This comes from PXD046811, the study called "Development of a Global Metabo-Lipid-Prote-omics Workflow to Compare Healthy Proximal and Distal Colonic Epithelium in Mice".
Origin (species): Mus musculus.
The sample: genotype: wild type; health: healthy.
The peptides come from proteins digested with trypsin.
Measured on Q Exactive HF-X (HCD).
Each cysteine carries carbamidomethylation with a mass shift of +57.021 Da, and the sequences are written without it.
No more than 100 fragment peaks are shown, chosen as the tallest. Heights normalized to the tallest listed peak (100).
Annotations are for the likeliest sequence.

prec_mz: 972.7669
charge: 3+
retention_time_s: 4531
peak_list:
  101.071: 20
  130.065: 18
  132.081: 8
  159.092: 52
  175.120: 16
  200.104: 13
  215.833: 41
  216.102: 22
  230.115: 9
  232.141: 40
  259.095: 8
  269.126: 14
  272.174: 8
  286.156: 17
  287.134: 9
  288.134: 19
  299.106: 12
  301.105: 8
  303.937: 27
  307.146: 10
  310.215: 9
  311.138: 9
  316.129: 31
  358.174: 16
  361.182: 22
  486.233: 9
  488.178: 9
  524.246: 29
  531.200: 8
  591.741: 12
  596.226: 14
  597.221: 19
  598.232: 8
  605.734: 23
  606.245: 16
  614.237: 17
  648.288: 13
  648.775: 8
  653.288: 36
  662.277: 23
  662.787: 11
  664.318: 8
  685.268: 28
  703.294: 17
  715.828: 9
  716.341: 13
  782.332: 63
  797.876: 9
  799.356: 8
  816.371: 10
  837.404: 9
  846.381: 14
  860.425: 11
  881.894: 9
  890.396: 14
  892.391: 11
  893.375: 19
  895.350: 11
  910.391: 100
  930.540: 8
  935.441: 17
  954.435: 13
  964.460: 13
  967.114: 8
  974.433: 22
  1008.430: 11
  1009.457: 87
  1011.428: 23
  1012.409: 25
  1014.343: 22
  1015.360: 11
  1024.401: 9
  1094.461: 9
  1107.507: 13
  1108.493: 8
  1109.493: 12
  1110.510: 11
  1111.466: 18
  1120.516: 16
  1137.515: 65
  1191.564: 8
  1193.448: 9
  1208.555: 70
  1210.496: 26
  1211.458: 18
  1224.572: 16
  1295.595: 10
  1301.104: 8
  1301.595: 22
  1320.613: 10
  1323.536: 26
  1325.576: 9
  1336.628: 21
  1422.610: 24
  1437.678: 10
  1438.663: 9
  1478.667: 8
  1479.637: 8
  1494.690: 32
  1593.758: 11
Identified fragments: 175.120 is y(1) +R, 232.141 is y(2) +G, 361.182 is y(3) +E, 524.246 is y(4) +Y, 653.288 is y(5) +E, 782.332 is y(6) +E, 910.391 is y(7) +Q, 1009.457 is y(8) +V, 1137.515 is y(9) +Q, 1208.555 is y(10) +A, 1336.628 is y(11) +Q, 1437.678 is y(12) +T, 1494.690 is y(13) +G, 1593.758 is y(14) +V, 1301.104 is y(24) 2+, 316.129 is b(2) +WE, 488.178 is b(4) +GD, 1014.343 is b(9), 605.734 is b(11) 2+ +PV, 1323.536 is b(12) +L, 662.277 is b(12) 2+, 1422.610 is b(13) +V, 1479.637 is b(14) +G, 890.396 is b(17) 2+ +TQA, 954.435 is b(18) 2+ +Q, 892.391 is y(7)-H2O, 893.375 is y(7)-NH3, 1120.516 is y(20)-NH3 2+, 1193.448 is b(11)-NH3, 597.221 is b(11)-NH3 2+, 703.294 is b(13)-NH3 2+, 881.894 is b(17)-NH3 2+, 288.134 is a(2), 200.104 is int(QA), 230.115 is int(TQ), 259.095 is int(EE), 269.126 is int(GTQ-H2O), 287.134 is int(GTQ), 310.215 is int(PVL), 358.174 is int(GTQA), 101.071 is Imm-Q, 159.092 is Imm-W, 1301.595 is y(24) 2+ isotope
Candidate: WEGDGN[Deamidated]GHCPVLVGTQAQVQEEYEGR (0.95)
Mods: deamidation on N6
Molecular formula: C123H182N36O45S
Theoretical neutral mass: 2915.2780 Da
Error: +0.3 ppm
Share of listed intensity explained: 59%
Protein: Polymeric immunoglobulin receptor (Pigr, O70570)
Organism: Mus musculus
Measured neutral mass: 2915.279 Da